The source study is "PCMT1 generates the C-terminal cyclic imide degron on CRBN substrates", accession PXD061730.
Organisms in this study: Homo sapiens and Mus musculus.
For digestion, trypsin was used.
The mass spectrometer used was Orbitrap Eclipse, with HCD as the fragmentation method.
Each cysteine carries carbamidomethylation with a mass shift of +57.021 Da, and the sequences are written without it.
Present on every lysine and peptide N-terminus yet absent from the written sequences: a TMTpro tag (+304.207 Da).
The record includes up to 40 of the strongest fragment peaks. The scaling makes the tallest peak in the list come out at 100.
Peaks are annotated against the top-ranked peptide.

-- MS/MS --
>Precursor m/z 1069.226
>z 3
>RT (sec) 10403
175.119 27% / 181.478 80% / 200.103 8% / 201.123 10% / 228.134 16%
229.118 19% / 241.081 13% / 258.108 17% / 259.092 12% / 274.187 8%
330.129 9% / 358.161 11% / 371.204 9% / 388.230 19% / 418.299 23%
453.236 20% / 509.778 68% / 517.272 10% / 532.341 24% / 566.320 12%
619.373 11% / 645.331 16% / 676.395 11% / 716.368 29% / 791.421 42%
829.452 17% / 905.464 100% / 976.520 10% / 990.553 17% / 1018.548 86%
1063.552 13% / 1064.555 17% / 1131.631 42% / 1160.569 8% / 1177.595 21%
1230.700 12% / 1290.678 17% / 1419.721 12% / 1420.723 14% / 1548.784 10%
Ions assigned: 175.119 (y1); 200.103 (int. AQ); 201.123 (int. VE-CO); 228.134 (int. NL); 229.118 (int. VE); 241.081 (int. EE-H2O); 258.108 (int. QE); 259.092 (int. EE); 274.187 (y2); 330.129 (int. EEA); 358.161 (int. VEE); 371.204 (y3-NH3); 388.230 (y3); 418.299 (b1); 517.272 (y4); 532.341 (b2); 619.373 (b3); 645.331 (y5); 676.395 (b4); 716.368 (y6); 791.421 (b5); 829.452 (y7); 905.464 (b6); 976.520 (y8); 990.553 (a7); 1018.548 (b7); 1063.552 (y9); 1064.555 (y9 M+1); 1131.631 (b8); 1160.569 (y10-NH3); 1177.595 (y10); 1230.700 (b9); 1290.678 (y11); 1419.721 (y12); 1420.723 (y12 M+1)
First choice: LNSGDNLIVEEAVQELNSFLAQENVR
Match probability: 0.99
Intensity explained: 79%; Source protein: E3 ubiquitin-protein ligase BRE1A (Rnf20, Q5DTM8); Protein positions: 206-231; Observed mass: 3204.656 Da